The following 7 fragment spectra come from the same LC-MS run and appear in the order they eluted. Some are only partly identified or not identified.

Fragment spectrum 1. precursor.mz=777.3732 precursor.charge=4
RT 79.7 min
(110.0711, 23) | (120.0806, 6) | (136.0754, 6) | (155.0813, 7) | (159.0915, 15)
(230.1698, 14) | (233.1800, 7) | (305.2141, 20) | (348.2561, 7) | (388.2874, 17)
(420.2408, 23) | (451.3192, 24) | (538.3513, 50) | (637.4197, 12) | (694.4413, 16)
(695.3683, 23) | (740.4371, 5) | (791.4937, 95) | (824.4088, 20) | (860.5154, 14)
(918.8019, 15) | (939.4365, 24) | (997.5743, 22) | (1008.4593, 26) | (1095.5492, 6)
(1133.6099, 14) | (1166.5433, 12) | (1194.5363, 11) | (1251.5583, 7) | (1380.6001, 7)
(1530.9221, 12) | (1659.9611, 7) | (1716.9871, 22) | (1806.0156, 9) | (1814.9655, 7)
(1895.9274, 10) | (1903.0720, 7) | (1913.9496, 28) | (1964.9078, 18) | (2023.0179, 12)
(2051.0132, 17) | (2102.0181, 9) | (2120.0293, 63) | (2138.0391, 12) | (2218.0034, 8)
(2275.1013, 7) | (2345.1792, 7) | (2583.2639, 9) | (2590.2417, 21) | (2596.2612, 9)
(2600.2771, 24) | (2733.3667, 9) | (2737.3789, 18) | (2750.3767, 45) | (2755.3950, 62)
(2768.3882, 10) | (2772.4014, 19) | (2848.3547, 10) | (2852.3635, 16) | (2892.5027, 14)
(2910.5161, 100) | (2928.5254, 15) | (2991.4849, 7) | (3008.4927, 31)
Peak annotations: 110.0711 [imm. H] | 120.0806 [imm. F] | 155.0813 [int PG] | 159.0915 [imm. W] | 305.2141 [whole tag] | 420.2408 [b(1)] | 451.3192 [y(1)] | 538.3513 [y(2)] | 637.4197 [y(3)] | 694.4413 [y(4)] | 695.3683 [b(3)] | 791.4937 [y(5)] | 824.4088 [b(4)] | 860.5154 [y(6)-H3PO4] | 939.4365 [b(5)] | 997.5743 [y(7)-H3PO4] | 1008.4593 [b(6)-H3PO4] | 1095.5492 [y(7)] | 1194.5363 [b(7)-H3PO4] | 1251.5583 [b(8)-H3PO4] | 1380.6001 [b(9)-H3PO4] | 1530.9221 [y(9)-H3PO4] | 1659.9611 [y(10)-H3PO4] | 1716.9871 [y(11)-H3PO4] | 1814.9655 [y(11)] | 1903.0720 [y(12)-H3PO4] | 1913.9496 [b(11)-H3PO4] | 2051.0132 [b(12)-H3PO4] | 2218.0034 [b(13)-H3PO4]
Candidate: (tmtpro)-DFQEDS(ph)WGETK(tmtpro)HS(ph)PGVSK(tmtpro), very high, 99%
Chemical formula: C112[13C]21H205N27[15N]6O47P2; Error: -1.0 ppm

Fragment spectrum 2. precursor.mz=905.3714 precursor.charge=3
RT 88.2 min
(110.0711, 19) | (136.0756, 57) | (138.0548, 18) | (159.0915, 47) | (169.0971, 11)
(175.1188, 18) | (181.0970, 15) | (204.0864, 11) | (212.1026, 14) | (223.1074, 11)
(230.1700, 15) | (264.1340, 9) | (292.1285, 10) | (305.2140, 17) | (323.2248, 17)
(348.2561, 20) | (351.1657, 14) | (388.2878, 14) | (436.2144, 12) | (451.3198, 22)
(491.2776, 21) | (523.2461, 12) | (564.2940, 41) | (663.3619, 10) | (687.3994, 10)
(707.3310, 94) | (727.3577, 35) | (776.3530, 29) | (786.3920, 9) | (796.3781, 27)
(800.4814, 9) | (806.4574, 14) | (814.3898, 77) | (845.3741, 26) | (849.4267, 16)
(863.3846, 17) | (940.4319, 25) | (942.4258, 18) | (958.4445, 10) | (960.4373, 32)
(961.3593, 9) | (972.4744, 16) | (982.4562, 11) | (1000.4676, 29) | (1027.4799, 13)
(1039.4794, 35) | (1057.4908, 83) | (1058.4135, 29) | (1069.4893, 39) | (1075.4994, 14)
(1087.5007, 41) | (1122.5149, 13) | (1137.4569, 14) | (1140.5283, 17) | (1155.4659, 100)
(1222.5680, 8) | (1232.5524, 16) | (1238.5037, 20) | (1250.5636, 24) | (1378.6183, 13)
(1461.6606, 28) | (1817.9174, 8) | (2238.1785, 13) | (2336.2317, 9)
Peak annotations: 136.0756 [imm. Y] | 159.0915 [imm. W] | 175.1188 [y(1)] | 264.1340 [int YQ-CO] | 292.1285 [int YQ] | 305.2140 [whole tag] | 436.2144 [y(4)] | 523.2461 [y(5)] | 564.2940 [b(3)] | 707.3310 [y(7)] | 727.3577 [b(4)] | 776.3530 [y(8)-H3PO4] | 786.3920 [a(5)] | 796.3781 [b(5)-H2O] | 814.3898 [b(5)] | 863.3846 [y(9)-H3PO4] | 960.4373 [y(10)-H3PO4] | 961.3593 [y(9)] | 972.4744 [a(6)] | 982.4562 [b(6)-H2O] | 1000.4676 [b(6)] | 1057.4908 [y(11)-H3PO4] | 1058.4135 [y(10)] | 1069.4893 [b(7)-H2O] | 1087.5007 [b(7)] | 1137.4569 [y(11)-H2O] | 1155.4659 [y(11)] | 1222.5680 [a(8)] | 1232.5524 [b(8)-H2O] | 1238.5037 [y(12)-H3PO4] | 1250.5636 [b(8)] | 1378.6183 [b(9)] | 1461.6606 [b(10)-H3PO4]
Candidate: (tmtpro)-GSDYSWSYQT(ph)PPSS(ph)PSSSSSR, high, 95%
Chemical formula: C103[13C]7H163N27[15N]2O47P2; Error: +0.6 ppm

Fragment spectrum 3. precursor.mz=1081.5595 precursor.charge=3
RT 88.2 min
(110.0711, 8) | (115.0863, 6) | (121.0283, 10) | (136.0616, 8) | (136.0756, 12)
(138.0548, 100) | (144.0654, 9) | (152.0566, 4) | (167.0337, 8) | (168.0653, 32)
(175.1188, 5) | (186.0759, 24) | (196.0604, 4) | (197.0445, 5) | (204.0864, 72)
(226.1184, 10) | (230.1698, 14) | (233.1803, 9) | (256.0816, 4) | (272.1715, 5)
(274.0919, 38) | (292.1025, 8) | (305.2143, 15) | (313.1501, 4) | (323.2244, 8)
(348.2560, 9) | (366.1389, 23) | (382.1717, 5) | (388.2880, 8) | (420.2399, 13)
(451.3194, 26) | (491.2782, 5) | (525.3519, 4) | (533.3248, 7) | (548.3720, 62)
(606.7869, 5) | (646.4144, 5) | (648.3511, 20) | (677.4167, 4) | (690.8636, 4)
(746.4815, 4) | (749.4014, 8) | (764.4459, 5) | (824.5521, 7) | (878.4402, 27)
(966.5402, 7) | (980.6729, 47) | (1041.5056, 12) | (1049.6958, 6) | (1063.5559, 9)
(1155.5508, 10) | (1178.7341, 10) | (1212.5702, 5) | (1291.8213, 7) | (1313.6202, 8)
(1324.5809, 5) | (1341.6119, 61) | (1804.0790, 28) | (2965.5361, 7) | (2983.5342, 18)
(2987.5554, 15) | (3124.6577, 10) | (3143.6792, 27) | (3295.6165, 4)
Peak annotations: 136.0756 [imm. Y] | 305.2143 [whole tag] | 313.1501 [int PQS] | 420.2399 [b(1)] | 451.3194 [y(1)] | 525.3519 [y(4)-H3PO4²⁺] | 533.3248 [b(2)] | 646.4144 [y(6)-H3PO4²⁺] | 648.3511 [b(3)] | 749.4014 [b(4)] | 878.4402 [b(5)] | 980.6729 [y(3)] | 1041.5056 [b(6)] | 1049.6958 [y(4)-H3PO4] | 1155.5508 [b(7)] | 1178.7341 [y(5)-H3PO4] | 1212.5702 [b(8)] | 1291.8213 [y(6)-H3PO4] | 1313.6202 [a(9)] | 1324.5809 [b(9)-NH3] | 1341.6119 [b(9)] | 1804.0790 [y(11)-H3PO4]
Candidate: (tmtpro)-DIDTEYNGEPQSSILES(ph)PK(tmtpro)K(tmtpro), very high, 99%
Chemical formula: C120[13C]21H228N27[15N]6O50P; Error: -0.3 ppm

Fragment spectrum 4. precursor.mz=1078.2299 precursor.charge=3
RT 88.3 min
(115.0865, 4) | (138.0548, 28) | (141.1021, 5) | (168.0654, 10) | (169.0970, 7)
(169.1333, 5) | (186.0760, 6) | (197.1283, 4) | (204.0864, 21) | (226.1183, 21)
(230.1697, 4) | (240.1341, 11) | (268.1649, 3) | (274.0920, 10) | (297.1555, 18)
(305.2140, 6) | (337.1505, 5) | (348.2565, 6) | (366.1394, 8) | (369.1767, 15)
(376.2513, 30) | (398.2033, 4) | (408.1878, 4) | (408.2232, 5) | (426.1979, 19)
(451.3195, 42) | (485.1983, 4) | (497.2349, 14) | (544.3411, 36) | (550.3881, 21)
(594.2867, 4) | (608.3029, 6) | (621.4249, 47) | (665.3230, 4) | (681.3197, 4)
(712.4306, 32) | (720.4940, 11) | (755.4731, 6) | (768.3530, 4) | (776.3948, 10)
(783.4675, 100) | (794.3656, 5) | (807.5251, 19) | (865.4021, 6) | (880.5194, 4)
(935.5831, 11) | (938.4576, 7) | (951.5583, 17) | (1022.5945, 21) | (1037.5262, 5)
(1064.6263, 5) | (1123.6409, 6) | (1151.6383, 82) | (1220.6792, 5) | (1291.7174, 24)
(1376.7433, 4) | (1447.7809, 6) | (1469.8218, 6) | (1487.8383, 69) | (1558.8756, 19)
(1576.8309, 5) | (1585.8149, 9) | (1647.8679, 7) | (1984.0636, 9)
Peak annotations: 141.1021 [int PA-CO] | 169.0970 [int PA] | 169.1333 [int PV-CO] | 197.1283 [int PV] | 226.1183 [int PQ] | 240.1341 [int APA] | 268.1649 [int APV] | 297.1555 [int PQA] | 305.2140 [whole tag] | 348.2565 [a(1)] | 369.1767 [int PAAE] | 376.2513 [b(1)] | 408.2232 [int PAPAA] | 426.1979 [int AEPQ] | 451.3195 [y(1)] | 497.2349 [int PQAEA] | 544.3411 [b(3)] | 550.3881 [y(2)] | 594.2867 [int PAAEPQ] | 621.4249 [y(3)] | 712.4306 [b(5)] | 720.4940 [y(4)] | 755.4731 [a(6)] | 783.4675 [b(6)] | 807.5251 [y(5)] | 880.5194 [b(7)] | 935.5831 [y(6)] | 951.5583 [b(8)] | 1022.5945 [b(9)] | 1064.6263 [y(7)] | 1123.6409 [a(10)] | 1151.6383 [b(10)] | 1220.6792 [y(9)-H3PO4] | 1291.7174 [y(10)-H3PO4] | 1376.7433 [b(12)] | 1447.7809 [b(13)] | 1487.8383 [y(12)-H3PO4] | 1558.8756 [y(13)-H3PO4] | 1576.8309 [b(14)] | 1585.8149 [y(12)] | 1647.8679 [b(15)]
Candidate: (tmtpro)-APAPAAPAAEPQAEAPVASS(ph)EQSVAVK(tmtpro), low, 55%; or (tmtpro)-APAPAAPAAEPQAEAPVAS(ph)SEQSVAVK(tmtpro), low, 45%
The site of the modification is ambiguous.

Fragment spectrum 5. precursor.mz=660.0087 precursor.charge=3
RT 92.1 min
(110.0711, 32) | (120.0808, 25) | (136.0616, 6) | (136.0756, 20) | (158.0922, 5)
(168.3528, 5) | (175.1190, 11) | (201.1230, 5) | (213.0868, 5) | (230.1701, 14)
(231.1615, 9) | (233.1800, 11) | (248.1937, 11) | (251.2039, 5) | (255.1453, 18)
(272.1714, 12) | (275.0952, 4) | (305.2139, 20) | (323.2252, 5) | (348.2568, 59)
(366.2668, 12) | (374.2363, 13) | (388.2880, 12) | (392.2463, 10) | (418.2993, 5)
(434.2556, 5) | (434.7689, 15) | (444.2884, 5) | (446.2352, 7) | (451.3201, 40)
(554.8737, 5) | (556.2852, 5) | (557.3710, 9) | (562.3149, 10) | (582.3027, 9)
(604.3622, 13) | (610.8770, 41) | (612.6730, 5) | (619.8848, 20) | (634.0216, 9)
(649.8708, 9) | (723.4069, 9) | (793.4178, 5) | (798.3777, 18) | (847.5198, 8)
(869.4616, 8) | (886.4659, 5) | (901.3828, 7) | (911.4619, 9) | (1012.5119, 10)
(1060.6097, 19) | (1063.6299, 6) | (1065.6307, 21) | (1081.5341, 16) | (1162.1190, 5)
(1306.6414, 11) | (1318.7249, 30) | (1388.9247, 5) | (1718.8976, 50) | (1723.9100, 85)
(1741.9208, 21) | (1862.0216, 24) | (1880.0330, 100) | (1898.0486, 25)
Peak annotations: 120.0808 [imm. F] | 136.0756 [imm. Y] | 158.0922 [y(1)-NH3] | 175.1190 [y(1)] | 231.1615 [b(1)²⁺] | 255.1453 [y(2)-NH3] | 272.1714 [y(2)] | 305.2139 [whole tag] | 434.7689 [b(5)-H3PO4²⁺] | 557.3710 [b(2)-NH3] | 582.3027 [y(4)] | 649.8708 [b(9)-H3PO4²⁺] | 723.4069 [b(10)-H3PO4²⁺] | 798.3777 [y(6)] | 911.4619 [y(7)] | 1012.5119 [y(8)] | 1081.5341 [y(9)-H3PO4] | 1306.6414 [y(11)-H3PO4]
Candidate: (tmtpro)-RIPQS(ph)TLSEFYPR, very high, 99%
Chemical formula: C80[13C]7H138N21[15N]2O27P; Error: -0.2 ppm

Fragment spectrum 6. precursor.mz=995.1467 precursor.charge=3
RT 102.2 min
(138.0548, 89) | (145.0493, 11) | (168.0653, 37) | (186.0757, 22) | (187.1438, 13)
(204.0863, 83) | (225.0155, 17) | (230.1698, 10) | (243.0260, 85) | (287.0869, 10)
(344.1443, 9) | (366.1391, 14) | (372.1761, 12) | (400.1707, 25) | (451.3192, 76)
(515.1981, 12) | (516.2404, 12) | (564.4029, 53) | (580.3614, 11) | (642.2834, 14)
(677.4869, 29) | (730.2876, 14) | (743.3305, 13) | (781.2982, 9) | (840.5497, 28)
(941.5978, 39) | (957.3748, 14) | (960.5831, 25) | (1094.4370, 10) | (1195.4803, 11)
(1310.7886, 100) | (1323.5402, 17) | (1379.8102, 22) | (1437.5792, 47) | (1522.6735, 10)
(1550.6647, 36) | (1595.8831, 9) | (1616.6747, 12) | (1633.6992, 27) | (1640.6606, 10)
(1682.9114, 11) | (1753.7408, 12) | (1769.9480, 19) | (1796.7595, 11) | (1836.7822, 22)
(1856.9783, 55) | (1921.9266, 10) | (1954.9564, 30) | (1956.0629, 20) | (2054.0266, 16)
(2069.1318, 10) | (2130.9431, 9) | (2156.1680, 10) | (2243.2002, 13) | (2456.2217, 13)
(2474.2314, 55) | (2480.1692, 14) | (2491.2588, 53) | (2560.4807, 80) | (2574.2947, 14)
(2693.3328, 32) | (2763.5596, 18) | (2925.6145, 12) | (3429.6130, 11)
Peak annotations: 287.0869 [b(2)] | 344.1443 [int DID] | 372.1761 [a(3)] | 400.1707 [b(3)] | 451.3192 [y(1)] | 515.1981 [b(4)] | 730.2876 [b(6)] | 960.5831 [y(6)] | 1310.7886 [y(9)] | 1379.8102 [y(10)-H3PO4] | 1595.8831 [y(12)-H3PO4] | 1682.9114 [y(13)-H3PO4] | 1769.9480 [y(14)-H3PO4] | 1856.9783 [y(15)-H3PO4] | 1954.9564 [y(15)] | 1956.0629 [y(16)-H3PO4] | 2054.0266 [y(16)] | 2069.1318 [y(17)-H3PO4] | 2156.1680 [y(18)-H3PO4] | 2243.2002 [y(19)-H3PO4]
Candidate: (ac)-EDIDQSSLVSSSTDS(ph)PPRPPPAFK(tmtpro), high, 95%
Chemical formula: C120[13C]7H201N30[15N]2O48P; Error: -0.0 ppm

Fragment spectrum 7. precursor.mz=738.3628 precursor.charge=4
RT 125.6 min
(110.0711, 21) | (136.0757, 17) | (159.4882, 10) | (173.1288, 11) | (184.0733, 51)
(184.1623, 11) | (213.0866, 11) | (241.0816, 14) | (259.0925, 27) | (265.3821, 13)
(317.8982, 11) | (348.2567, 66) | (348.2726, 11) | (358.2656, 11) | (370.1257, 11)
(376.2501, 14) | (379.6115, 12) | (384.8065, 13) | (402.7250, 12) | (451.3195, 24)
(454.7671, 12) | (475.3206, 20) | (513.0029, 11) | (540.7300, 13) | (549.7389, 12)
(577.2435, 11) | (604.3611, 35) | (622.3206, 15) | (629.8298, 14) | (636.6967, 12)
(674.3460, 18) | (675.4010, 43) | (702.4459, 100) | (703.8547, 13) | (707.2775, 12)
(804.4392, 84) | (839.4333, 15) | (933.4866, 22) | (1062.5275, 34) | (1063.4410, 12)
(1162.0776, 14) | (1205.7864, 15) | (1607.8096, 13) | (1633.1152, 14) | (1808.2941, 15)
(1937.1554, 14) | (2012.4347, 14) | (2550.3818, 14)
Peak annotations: 110.0711 [imm. H] | 136.0757 [imm. Y] | 241.0816 [int EE-H2O] | 259.0925 [int EE] | 348.2567 [a(1)] | 376.2501 [b(1)] | 451.3195 [y(1)] | 454.7671 [y(6)-H3PO4²⁺] | 475.3206 [b(2)] | 604.3611 [b(3)] | 622.3206 [y(9)-H3PO4²⁺] | 675.4010 [b(4)] | 702.4459 [y(4)] | 703.8547 [y(10)-H3PO4²⁺] | 804.4392 [b(5)] | 839.4333 [y(13)-H3PO4²⁺] | 933.4866 [b(6)] | 1062.5275 [b(7)]
Candidate: (tmtpro)-AVEAEEELTVAYGYDHS(ph)PPGK(tmtpro), very high, 99%
Chemical formula: C116[13C]14H199N26[15N]4O45P; Error: -2.5 ppm

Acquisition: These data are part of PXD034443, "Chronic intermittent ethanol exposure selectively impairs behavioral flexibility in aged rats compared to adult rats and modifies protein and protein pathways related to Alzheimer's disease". The sample was sourced from Rattus norvegicus. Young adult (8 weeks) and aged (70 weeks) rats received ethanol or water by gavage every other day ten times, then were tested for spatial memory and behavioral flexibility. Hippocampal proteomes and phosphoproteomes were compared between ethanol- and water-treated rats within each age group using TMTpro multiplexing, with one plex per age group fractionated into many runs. Sample conditions: material: hippocampus; time: aged (70 weeks old at start); extract: phosphopeptide enrichment; tmt mix: ethanol gavage and water gavage rats; fraction: 5. Proteins were cut into peptides with trypsin. Spectra from Q Exactive HF.